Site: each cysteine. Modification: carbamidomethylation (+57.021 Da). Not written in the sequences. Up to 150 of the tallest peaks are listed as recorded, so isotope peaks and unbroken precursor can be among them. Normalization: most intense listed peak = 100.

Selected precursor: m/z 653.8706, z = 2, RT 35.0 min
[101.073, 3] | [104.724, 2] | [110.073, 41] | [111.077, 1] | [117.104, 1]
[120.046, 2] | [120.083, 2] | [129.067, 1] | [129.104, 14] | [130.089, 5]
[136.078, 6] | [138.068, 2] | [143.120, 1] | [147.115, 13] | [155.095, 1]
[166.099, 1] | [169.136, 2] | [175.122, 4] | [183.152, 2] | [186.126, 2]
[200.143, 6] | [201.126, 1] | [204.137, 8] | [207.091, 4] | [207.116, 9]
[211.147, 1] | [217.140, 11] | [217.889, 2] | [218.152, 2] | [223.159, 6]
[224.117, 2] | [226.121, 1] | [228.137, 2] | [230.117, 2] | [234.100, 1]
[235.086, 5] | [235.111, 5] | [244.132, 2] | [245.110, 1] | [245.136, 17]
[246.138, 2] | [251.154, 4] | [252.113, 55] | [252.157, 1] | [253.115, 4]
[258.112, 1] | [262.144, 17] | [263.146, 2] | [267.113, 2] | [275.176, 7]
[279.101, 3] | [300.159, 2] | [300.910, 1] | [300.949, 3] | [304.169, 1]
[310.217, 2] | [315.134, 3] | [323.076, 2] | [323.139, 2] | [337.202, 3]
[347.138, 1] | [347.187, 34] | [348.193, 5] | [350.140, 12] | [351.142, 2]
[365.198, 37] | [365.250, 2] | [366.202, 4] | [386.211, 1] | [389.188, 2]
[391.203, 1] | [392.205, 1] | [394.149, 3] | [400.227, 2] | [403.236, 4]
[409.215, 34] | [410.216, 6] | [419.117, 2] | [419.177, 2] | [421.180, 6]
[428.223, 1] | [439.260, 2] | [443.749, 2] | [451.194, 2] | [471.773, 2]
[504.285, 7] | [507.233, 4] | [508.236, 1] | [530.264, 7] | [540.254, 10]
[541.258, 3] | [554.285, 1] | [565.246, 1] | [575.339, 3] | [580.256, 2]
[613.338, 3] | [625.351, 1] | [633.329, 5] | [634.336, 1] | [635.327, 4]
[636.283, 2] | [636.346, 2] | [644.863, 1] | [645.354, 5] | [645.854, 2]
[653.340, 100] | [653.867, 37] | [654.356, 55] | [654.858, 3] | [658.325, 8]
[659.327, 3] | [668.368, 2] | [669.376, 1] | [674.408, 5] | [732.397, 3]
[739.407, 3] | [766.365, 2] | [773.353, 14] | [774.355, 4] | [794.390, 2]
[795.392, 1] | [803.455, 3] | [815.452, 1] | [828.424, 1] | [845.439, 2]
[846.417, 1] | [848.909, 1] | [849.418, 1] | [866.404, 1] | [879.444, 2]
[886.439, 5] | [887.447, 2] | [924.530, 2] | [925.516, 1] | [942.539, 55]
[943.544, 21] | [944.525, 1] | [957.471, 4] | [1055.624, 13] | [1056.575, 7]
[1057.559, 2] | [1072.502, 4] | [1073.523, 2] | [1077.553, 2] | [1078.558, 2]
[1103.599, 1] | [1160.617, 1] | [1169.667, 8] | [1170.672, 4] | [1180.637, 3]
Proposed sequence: HNIPLVETQAGK (99%)
Molecular formula: C57H95N17O18; Intensity explained: 48%; Bond coverage: 10 of 11; Protein: 3D-(3,5/4)-trihydroxycyclohexane-1,2-dione acylhydrolase (Decyclizing) (iolD, A0A1D2LCV4); Taxon: Brochothrix thermosphacta; Observed mass: 1305.727 Da
Identified fragments: 101.07 = Imm-Q; 110.07 = Imm-H; 111.08 = Imm-H isotope; 129.07 = internal-AG; 129.10 = y1-H2O; 130.09 = y1-NH3; 147.12 = y1; 183.15 = internal-IP-CO; 186.13 = y2-H2O; 200.14 = internal-NI-CO; 204.14 = y2; 211.15 = internal-IP; 224.12 = a2; 228.14 = internal-NI; 230.12 = internal-TQ; 234.10 = b2-H2O; 235.09 = b2-NH3; 252.11 = b2; 253.12 = b2 isotope; 275.18 = y3; 310.22 = internal-PLV; 337.20 = a3; 347.19 = b3-H2O; 348.19 = b3-H2O isotope; 365.20 = b3; 366.20 = b3 isotope; 386.21 = y4-NH3; 403.24 = y4; 439.26 = internal-PLVE; 443.75 = b8-H2O²⁺; 471.77 = y9²⁺; 504.29 = y5; 575.34 = b5; 633.33 = y6; 634.34 = y6 isotope; 644.86 = parent-H2O²⁺; 645.35 = parent-NH3²⁺; 645.85 = parent-NH3²⁺ isotope; 653.87 = parent²⁺; 668.37 = internal-PLVETQ; 669.38 = internal-PLVETQ isotope; 674.41 = b6; 732.40 = y7; 803.46 = b7; 924.53 = y9-H2O; 925.52 = y9-NH3; 942.54 = y9; 943.54 = y9 isotope; 1055.62 = y10; 1103.60 = b10; 1160.62 = b11; 1169.67 = y11; 1170.67 = y11 isotope

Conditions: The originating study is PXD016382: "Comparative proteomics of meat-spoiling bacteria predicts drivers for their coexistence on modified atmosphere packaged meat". The sample: material: bacterial cells; medium: meat simulation medium; time: exponential growth phase. Proteins were cut into peptides with trypsin. Instrument: Q Exactive HF-X, HCD.